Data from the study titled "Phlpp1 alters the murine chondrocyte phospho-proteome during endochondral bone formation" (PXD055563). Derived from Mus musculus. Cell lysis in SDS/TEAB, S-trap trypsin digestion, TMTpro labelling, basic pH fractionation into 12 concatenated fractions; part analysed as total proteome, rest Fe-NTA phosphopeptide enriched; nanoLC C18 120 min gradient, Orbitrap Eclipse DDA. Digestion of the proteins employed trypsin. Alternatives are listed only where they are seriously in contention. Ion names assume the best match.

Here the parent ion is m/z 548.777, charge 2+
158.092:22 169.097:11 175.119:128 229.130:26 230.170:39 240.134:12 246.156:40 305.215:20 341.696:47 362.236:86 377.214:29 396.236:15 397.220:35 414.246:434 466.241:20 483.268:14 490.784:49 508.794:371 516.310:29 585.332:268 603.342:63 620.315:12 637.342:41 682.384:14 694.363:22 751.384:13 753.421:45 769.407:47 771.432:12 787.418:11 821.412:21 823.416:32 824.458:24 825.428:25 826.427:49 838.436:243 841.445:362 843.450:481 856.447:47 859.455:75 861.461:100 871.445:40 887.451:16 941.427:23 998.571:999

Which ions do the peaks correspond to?
158.092 -> y1-NH3, 175.119 -> y1, 229.130 -> y2-NH3, 240.134 -> int(PAA), 246.156 -> y2, 305.215 -> whole tag, 362.236 -> b1, 396.236 -> y4-H2O, 397.220 -> y4-NH3, 414.246 -> y4, 483.268 -> y5-H3PO4, 516.310 -> b3, 585.332 -> b4-H3PO4, 637.342 -> y7-H3PO4, 682.384 -> b5-H3PO4, 753.421 -> b6-H3PO4, 824.458 -> b7-H3PO4

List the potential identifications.
#1 [TMTpro]-GPGS[Phospho]PAAR (99%)

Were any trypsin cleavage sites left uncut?
No missed cleavages.